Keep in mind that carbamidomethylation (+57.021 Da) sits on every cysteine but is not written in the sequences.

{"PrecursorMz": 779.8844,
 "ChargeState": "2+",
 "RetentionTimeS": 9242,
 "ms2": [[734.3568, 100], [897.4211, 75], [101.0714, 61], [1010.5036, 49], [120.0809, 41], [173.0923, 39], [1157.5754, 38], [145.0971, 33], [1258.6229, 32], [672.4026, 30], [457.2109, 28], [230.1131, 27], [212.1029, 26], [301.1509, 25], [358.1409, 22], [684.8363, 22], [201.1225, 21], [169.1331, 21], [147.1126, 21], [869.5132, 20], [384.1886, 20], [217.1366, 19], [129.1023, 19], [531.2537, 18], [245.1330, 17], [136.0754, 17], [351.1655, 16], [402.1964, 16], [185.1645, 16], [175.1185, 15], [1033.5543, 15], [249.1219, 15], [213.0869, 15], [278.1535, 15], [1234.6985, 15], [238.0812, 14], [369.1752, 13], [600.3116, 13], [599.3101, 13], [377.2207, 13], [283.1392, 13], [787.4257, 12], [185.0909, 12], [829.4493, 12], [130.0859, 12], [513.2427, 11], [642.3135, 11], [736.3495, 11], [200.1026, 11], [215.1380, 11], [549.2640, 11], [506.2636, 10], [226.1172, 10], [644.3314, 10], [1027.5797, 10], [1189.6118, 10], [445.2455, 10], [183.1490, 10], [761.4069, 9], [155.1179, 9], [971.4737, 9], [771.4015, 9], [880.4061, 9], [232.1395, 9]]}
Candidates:
1. TAQTFIYPMEVMK, 0.99
Mods: none | Calculated mass: 1557.7571 Da | Explained intensity: 65% | Bond coverage: 10 of 12 | From protein: Mitochondrial adenyl nucleotide antiporter SLC25A24 (SLC25A24, Q6NUK1) | Residues: 301-313 | Residues whose order the peaks leave open: T1-A2, P8-M9
Matched peaks: 101.0714: Q immonium, 120.0809: F immonium, 129.1023: y1-H2O, 130.0859: y1-NH3, 136.0754: Y immonium, 145.0971: a2, 147.1126: y1, 173.0923: b2, 200.1026: int AQ, 212.1029: int QT-H2O, 230.1131: int QT, 249.1219: int TF, 278.1535: y2, 283.1392: b3-H2O, 301.1509: b3, 358.1409: int PME, 377.2207: y3, 384.1886: b4-H2O, 402.1964: b4, 457.2109: int PMEV, 506.2636: y4, 531.2537: b5-H2O, 549.2640: b5, 644.3314: b6-H2O, 684.8363: y11-H2O(2+), 734.3568: y6, 897.4211: y7, 1010.5036: y8, 1157.5754: y9, 1258.6229: y10

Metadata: The sample was obtained from Homo sapiens. Experimental condition: material: colorectal tissue, microdissected cells (FFPE); clinical group: adenoma. MS/MS fragmentation: HCD.